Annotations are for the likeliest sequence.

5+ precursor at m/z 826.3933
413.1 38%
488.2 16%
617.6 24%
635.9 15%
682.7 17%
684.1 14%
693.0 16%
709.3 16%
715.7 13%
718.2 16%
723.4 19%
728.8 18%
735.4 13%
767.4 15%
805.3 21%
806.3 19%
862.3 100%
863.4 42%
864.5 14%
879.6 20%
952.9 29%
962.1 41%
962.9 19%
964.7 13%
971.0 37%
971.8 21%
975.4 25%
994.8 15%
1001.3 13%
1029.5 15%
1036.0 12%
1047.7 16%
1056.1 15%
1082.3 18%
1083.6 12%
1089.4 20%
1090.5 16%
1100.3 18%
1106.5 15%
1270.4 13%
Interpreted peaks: none made
Peptide: unidentified
Neutral mass: 4126.930 Da

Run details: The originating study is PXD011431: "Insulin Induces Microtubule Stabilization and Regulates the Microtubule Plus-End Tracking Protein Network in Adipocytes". The study covers Rattus norvegicus and Mus musculus. Immunoprecipitation, SDS-PAGE with Coomassie stain; interactome lanes cut into seven slices or single protein bands excised; in-gel trypsin digestion, C18 desalting; LC-MS/MS on Orbitrap Elite and Orbitrap Fusion Lumos. Fragments were measured at unit resolution, so match them within 0.5 m/z.